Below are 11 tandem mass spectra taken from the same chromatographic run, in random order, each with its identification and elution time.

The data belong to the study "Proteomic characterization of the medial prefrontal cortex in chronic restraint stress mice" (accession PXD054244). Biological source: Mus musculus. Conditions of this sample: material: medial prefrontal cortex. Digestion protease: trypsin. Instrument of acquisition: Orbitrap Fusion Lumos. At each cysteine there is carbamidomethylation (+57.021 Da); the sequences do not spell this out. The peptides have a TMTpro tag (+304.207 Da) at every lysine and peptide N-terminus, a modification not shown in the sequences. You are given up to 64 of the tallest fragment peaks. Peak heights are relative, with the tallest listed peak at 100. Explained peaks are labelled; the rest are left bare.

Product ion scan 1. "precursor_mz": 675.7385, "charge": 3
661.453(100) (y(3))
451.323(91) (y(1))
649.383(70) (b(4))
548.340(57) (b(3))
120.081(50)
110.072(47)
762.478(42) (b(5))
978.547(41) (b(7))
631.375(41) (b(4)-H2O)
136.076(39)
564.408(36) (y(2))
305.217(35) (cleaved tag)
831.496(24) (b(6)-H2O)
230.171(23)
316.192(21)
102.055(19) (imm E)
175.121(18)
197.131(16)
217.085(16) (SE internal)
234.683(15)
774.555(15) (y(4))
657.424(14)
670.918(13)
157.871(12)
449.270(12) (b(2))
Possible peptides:
- GSVTLSEICLPLK - confident, 99%
Recorded at 50.7 min

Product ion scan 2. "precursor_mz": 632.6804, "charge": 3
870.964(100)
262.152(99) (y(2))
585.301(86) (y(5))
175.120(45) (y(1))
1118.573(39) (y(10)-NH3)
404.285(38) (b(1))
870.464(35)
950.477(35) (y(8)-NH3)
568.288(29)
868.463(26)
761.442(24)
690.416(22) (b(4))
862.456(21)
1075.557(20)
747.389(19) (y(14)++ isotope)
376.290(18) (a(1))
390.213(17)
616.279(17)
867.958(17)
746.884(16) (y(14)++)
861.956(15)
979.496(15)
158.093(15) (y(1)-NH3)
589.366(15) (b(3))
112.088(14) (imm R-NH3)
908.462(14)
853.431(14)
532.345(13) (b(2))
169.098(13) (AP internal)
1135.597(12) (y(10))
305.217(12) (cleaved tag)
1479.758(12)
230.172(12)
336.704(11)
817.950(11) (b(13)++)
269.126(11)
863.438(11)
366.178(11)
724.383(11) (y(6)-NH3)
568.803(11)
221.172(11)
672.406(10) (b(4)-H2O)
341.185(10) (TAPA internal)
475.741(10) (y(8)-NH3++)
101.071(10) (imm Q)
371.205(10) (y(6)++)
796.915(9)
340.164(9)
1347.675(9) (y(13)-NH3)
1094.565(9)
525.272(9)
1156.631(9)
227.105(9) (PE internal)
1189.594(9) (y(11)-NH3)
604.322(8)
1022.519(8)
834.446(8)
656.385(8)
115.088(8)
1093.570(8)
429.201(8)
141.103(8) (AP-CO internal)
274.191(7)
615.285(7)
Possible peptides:
- VQGTAPAPERPPESR - confident, 99%
Recorded at 21.1 min

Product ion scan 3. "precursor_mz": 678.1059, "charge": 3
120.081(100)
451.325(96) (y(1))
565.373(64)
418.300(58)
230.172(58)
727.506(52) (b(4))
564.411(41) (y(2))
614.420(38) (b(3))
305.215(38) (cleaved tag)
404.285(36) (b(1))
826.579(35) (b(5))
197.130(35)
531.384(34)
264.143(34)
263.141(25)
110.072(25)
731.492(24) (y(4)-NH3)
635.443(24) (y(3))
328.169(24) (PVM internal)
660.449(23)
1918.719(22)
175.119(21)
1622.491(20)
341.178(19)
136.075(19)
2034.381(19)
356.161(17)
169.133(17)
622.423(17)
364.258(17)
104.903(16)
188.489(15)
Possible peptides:
- VPIIVPVMMLAIK - confident, 99%
Recorded at 60.8 min

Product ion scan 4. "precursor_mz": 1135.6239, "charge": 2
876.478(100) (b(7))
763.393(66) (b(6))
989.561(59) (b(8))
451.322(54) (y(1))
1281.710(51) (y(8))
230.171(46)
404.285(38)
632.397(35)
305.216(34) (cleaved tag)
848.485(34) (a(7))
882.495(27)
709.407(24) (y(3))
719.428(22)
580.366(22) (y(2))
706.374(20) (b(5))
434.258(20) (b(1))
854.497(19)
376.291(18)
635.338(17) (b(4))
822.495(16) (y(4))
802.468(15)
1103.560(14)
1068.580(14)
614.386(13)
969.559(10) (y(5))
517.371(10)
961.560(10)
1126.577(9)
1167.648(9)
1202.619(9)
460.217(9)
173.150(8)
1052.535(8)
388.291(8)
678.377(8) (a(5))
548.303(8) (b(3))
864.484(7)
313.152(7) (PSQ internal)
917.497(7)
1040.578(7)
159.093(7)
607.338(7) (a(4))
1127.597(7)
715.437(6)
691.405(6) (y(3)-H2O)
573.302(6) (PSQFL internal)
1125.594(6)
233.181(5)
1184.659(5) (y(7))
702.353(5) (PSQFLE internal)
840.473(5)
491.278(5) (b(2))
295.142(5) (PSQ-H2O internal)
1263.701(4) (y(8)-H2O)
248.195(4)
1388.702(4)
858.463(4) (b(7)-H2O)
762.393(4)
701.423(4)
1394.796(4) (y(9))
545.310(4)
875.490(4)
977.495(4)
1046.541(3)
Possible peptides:
- EGGSAGLIPSQFLEEK - fairly confident, 90%
Recorded at 49.2 min

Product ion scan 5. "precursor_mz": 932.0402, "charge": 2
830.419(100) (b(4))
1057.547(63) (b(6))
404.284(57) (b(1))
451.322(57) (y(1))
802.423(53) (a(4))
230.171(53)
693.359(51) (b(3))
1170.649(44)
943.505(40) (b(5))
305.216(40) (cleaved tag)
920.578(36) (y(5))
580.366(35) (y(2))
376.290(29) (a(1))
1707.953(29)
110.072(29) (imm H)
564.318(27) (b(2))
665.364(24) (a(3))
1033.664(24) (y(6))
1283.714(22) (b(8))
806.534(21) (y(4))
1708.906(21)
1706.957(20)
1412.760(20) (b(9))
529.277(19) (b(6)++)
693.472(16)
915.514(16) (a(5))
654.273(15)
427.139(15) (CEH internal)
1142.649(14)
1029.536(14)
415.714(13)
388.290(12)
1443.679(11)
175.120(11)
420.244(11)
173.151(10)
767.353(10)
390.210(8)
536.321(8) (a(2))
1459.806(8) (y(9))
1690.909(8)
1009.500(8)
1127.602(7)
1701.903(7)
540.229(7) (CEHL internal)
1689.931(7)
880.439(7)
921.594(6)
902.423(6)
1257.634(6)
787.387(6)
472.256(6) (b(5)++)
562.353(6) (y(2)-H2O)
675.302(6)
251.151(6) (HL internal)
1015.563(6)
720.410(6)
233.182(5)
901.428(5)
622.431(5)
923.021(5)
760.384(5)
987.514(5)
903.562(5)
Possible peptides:
- VCEHLNLLEK - confident, 99%
Recorded at 37.9 min

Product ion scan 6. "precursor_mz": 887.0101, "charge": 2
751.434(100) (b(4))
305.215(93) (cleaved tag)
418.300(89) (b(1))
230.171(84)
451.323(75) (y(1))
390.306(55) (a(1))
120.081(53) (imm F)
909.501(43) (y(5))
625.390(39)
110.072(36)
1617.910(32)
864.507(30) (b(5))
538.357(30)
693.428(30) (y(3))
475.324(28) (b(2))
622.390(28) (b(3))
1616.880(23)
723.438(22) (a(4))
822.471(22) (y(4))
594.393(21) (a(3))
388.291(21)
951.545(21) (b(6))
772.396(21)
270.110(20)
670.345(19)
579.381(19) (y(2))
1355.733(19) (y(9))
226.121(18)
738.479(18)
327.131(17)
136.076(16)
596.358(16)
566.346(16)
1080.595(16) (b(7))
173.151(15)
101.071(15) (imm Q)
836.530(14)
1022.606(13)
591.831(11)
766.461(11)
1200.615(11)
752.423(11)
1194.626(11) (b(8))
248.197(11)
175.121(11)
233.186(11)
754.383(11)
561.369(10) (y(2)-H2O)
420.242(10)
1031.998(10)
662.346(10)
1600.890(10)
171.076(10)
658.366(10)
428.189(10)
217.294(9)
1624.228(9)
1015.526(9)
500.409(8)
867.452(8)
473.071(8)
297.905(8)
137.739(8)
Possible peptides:
- IGFEISENQK - confident, 99%
Recorded at 40.8 min

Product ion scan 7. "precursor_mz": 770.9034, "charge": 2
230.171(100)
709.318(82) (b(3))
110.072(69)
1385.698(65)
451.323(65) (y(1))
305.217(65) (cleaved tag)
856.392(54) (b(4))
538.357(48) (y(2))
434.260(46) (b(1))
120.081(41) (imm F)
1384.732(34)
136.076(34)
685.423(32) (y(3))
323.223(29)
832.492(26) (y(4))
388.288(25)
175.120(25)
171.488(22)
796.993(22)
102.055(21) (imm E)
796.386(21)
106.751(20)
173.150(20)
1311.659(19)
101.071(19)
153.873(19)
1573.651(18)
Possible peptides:
- ECDFFSK - confident, 99%
Recorded at 40.1 min

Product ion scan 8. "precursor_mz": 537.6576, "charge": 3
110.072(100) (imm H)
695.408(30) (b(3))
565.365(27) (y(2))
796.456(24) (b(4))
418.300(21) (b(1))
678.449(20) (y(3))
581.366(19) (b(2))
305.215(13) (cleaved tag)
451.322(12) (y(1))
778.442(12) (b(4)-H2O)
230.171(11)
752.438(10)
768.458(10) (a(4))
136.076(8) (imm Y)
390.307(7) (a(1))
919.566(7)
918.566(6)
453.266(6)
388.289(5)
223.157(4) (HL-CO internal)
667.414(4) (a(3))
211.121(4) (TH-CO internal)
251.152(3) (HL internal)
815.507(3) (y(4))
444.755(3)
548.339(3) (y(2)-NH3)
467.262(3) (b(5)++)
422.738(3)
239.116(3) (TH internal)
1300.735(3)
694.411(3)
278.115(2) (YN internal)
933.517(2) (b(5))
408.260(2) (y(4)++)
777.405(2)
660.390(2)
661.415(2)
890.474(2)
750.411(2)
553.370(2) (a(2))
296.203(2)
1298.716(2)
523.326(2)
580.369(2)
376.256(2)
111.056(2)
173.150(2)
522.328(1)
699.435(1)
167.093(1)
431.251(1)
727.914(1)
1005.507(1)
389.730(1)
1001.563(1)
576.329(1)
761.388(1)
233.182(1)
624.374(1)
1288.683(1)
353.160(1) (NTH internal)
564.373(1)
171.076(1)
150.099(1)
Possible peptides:
- LYNTHLNK - confident, 99%
Recorded at 28.7 min

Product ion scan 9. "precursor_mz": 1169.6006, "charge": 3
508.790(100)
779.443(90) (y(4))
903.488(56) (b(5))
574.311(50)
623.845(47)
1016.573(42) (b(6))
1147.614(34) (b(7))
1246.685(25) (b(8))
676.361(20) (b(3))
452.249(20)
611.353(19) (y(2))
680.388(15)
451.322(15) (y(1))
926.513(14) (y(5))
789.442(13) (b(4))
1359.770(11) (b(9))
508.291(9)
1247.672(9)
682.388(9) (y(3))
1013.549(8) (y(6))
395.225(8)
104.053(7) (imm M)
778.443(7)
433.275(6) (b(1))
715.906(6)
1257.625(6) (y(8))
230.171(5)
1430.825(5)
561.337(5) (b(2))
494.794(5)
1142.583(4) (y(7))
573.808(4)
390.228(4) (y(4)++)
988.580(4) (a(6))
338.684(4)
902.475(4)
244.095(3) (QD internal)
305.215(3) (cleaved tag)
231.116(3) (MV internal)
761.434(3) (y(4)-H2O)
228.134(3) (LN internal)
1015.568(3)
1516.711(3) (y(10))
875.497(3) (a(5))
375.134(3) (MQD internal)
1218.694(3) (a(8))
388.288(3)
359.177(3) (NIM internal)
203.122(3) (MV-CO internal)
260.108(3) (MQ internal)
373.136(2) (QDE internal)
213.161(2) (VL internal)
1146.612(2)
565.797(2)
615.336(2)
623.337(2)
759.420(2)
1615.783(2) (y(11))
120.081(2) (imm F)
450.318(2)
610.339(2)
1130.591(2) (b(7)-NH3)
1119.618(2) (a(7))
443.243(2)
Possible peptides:
- QQDLNIMVLASSSTVVMQDESFPACK - confident, 99%
Recorded at 57.9 min

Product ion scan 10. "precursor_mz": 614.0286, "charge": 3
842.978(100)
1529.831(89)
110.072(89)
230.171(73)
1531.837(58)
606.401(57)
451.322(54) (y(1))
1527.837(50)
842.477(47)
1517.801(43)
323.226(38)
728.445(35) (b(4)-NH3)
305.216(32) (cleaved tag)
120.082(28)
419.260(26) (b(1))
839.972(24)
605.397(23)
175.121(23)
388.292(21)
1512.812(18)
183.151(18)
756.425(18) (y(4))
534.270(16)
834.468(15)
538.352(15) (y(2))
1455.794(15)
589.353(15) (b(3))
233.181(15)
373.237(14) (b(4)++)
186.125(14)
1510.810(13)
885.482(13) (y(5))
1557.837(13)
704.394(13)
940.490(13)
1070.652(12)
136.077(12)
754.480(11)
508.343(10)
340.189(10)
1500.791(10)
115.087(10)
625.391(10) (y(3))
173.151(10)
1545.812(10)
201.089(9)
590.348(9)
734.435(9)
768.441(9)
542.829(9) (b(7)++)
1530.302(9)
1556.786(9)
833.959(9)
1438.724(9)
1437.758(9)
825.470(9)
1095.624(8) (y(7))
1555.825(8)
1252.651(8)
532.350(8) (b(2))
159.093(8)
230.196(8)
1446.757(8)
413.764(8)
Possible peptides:
- NIGRPIEMSSK - confident, 99%
Recorded at 28.6 min

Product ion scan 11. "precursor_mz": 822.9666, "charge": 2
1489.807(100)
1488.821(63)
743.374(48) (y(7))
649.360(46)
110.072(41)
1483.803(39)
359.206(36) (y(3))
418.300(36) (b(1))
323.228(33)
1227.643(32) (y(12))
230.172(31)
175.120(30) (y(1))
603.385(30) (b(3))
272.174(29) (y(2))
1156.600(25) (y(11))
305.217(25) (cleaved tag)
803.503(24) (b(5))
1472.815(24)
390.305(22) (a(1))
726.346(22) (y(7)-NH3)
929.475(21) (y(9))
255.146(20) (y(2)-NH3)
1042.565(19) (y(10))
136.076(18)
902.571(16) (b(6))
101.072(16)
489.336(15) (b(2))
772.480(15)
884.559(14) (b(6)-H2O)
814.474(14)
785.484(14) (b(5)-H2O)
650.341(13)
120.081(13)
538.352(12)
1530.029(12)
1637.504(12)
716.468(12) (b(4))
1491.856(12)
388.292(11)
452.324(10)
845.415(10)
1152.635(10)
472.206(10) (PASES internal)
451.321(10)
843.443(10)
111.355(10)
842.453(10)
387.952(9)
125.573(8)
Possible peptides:
- LANISVPASESPR - confident, 99%
Recorded at 35.5 min